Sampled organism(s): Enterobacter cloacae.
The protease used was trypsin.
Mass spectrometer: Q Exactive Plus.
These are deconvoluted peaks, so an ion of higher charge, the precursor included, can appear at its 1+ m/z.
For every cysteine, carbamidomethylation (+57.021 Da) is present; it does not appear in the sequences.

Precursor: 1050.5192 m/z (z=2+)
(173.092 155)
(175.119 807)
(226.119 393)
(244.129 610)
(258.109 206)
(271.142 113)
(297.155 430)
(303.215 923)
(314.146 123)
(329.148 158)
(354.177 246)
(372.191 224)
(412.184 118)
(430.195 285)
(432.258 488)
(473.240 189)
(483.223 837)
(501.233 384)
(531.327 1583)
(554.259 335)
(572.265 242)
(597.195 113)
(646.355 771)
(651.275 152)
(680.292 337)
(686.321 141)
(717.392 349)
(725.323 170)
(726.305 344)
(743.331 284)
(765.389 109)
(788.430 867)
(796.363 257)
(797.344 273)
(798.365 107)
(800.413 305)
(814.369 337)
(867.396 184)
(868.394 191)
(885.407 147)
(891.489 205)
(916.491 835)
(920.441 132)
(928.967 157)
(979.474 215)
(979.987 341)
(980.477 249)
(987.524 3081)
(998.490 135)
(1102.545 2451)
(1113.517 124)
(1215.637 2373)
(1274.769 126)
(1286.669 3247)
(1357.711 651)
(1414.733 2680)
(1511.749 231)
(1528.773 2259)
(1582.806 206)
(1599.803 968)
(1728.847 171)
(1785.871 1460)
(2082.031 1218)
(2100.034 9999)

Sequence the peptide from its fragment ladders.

Precursor m/z = 1050.5192, charge = 2+, neutral mass = 2099.024 Da.

y ladder (C-terminus first), start = water + proton (19.018):
y1 175.119: +156.101 = R
y2 303.215: +128.096 = K
y3 432.258: +129.043 = E
y4 531.327: +99.069 = V
y5 646.355: +115.028 = D
y6 717.392: +71.037 = A
y7 788.430: +71.038 = A
y8 916.491: +128.061 = Q
y9 987.524: +71.033 = A
y10 1102.545: +115.021 = D
y11 1215.637: +113.092 = L/I
y12 1286.669: +71.032 = A
y13 1357.711: +71.042 = A
y14 1414.733: +57.022 = G
y15 1528.773: +114.040 = N
y16 1599.803: +71.030 = A
y17 1728.847: +129.044 = E
y18 1785.871: +57.024 = G
Between the last y ion and the whole peptide (MH+): 314.16 = a gap that may be K + W (this step gives no order)

b series, reading in from the N-terminus, initial value a proton (1.007):
b(n) 244.129: +243.122 = a gap that may be D + K, or R + S (this step gives no order)
b(n) 372.191: +128.062 = a gap that may be Q, or A + G (this step gives no order)
b(n) 501.233: +129.042 = E
b(n) 572.265: +71.032 = A
b(n) 686.321: +114.056 = N
b(n) 743.331: +57.010 = G
b(n) 814.369: +71.038 = A
b(n) 885.407: +71.038 = A
b(n) 998.490: +113.083 = L/I
b(n) 1113.517: +115.027 = D

Joining the ladders at b 244.129 and y 1785.871: 71.04 = A

Result: (243.122 Da)AGEANGAALDAQAADVEKR, incomplete where a mass is shown. Each L may be isoleucine.

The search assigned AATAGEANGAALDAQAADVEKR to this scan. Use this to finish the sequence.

AAT accounts for the 243.122 gap (calc. 243.122).
Calculated mass 2099.024 Da; observed 2099.024 Da.

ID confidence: firm, 99%
Identified fragments:
173.092: int(AT)
175.119: y1
226.119: b3-H2O
244.129: b3
258.109: int(AGE)
271.142: int(AQA)
297.155: b4-H2O
303.215: y2
314.146: int(ANGA)
329.148: int(AGEA)
354.177: b5-H2O
372.191: b5
432.258: y3
473.240: a6
483.223: b6-H2O
501.233: b6
531.327: y4
554.259: b7-H2O
572.265: b7
646.355: y5
686.321: b8
717.392: y6
725.323: b9-H2O
726.305: b9-NH3
743.331: b9
788.430: y7
796.363: b10-H2O
797.344: b10-NH3
800.413: y16++
814.369: b10
867.396: b11-H2O
868.394: b11-NH3
885.407: b11
916.491: y8
920.441: y19-NH3++
928.967: y19++
979.474: y20++
980.477: b12-H2O
987.524: y9
998.490: b12
1102.545: y10
1113.517: b13
1215.637: y11
1286.669: y12
1357.711: y13
1414.733: y14
1511.749: y15-NH3
1528.773: y15
1582.806: y16-NH3
1599.803: y16
1728.847: y17
1785.871: y18
2100.034: precursor